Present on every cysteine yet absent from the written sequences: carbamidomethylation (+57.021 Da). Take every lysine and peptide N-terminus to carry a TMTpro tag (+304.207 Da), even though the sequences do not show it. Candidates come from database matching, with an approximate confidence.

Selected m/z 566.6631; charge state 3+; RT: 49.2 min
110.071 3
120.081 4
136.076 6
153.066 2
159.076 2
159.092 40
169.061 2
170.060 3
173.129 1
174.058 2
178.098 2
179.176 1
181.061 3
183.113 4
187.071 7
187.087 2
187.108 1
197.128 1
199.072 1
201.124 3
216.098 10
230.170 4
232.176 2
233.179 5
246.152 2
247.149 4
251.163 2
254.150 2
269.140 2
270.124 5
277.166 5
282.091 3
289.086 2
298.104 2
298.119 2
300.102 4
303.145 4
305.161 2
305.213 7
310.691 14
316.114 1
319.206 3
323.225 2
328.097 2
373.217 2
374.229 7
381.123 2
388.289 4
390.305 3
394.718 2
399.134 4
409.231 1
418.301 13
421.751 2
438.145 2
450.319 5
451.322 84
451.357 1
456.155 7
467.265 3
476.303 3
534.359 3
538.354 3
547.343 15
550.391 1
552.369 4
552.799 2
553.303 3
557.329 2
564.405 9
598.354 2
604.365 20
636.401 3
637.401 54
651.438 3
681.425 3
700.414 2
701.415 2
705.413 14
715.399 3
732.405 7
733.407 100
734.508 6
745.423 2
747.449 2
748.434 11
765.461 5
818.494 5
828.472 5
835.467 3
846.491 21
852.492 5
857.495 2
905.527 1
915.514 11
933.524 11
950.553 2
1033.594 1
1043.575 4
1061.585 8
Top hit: LEGELSQWK (firm, 99%)
Modified residues: only the fixed ones
Formula: C65[13C]14H126N14[15N]4O22
Theoretical neutral mass: 1696.9645 Da
Error: +1.7 ppm
Protein: Coiled-coil domain-containing protein 102A (Ccdc102a, Q3TMW1)
Position in protein: 282-290
Species: Mus musculus
Observed mass: 1696.967 Da
Order taken from the database: none
Marked peaks:
ion	m/z
int. EG-CO	159.076
imm(W)	159.092
int. EG-H2O	169.061
int. LS-CO	173.129
int. LS-H2O	183.113
int. EG	187.071
int. LS	201.124
int. SQ	216.098
int. EGE-H2O	298.104
cleaved tag	305.213
y2-NH3²⁺	310.691
int. EGE	316.114
y2²⁺	319.206
a1	390.305
b1	418.301
y1	451.322
b2	547.343
b3	604.365
y2	637.401
a4	705.413
b4-H2O	715.399
b4	733.407
y3-H2O	747.449
y3-NH3	748.434
y3	765.461
a5	818.494
y4-NH3	835.467
b5	846.491
y4	852.492
a6	905.527
b6-H2O	915.514
b6	933.524
a7	1033.594
b7-H2O	1043.575
b7	1061.585

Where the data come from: Source organism: Mus musculus. Recorded for this sample: extract: streptavidin-enriched biotinylated proteins; fraction: fraction 5. Peptides were produced with trypsin as the protease. These are HCD spectra.